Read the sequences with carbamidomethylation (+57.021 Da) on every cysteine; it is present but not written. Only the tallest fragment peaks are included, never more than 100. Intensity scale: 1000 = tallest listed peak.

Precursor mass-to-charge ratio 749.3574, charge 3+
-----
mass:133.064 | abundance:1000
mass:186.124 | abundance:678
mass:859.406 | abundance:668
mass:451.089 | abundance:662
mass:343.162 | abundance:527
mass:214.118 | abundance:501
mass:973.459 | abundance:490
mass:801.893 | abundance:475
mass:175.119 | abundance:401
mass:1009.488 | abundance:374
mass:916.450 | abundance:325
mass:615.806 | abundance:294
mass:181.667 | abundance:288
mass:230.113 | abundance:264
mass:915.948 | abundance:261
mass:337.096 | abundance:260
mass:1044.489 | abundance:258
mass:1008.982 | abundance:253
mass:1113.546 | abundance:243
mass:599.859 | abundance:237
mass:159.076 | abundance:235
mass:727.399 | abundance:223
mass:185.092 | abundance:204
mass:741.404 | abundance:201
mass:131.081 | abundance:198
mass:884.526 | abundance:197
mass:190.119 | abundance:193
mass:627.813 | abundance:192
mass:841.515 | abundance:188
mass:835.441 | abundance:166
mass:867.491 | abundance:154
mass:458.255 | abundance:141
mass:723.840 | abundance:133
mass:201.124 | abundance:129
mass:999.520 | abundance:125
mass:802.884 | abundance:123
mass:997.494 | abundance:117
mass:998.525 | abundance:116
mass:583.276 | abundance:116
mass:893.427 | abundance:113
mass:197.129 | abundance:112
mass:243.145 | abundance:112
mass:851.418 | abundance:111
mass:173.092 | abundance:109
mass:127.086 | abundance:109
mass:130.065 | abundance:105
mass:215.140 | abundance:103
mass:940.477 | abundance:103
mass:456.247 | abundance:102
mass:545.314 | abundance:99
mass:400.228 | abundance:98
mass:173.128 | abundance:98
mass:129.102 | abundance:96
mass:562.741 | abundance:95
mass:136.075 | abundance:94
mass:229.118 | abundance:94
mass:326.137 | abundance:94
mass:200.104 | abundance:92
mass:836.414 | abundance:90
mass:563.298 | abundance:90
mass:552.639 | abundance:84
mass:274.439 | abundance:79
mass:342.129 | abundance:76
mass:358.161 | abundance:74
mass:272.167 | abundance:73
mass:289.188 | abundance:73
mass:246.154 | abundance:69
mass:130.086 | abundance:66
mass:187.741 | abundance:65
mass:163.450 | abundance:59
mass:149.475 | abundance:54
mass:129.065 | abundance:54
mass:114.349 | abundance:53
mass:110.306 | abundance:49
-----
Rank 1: SAAADIDGVTDAEDRVDELGAR
ID confidence: 99%
Formula: C90H148N28O39
Calculated mass: 2245.0458 Da
Mass error: +2.0 ppm
Bonds covered: 12 of 21
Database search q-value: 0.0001
Taxon: Mycobacterium tuberculosis
Residues whose order the peaks leave open: S1-A2, G8-V9, T10-D11, A12-D14, R15-D17, E18-G20
Peaks accounted for: 131.081: a(2), 159.076: b(2), 175.119: y(1), 214.118: int. AAA, 230.113: b(3), 246.154: y(2), 358.161: int. DEL, 458.255: y(8) 2+, 545.314: y(5), 615.806: y(11) 2+, 723.840: y(13) 2+, 801.893: y(15) 2+, 859.406: y(16) 2+, 915.948: y(17) 2+, 916.450: y(17) 2+ iso1, 973.459: y(18) 2+, 1008.982: y(19) 2+, 1009.488: y(19) 2+ iso1, 1044.489: y(20) 2+

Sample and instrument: Source organism: Mycobacterium tuberculosis H37Rv. The protease used was trypsin. Mass spectrometer used: Orbitrap Eclipse.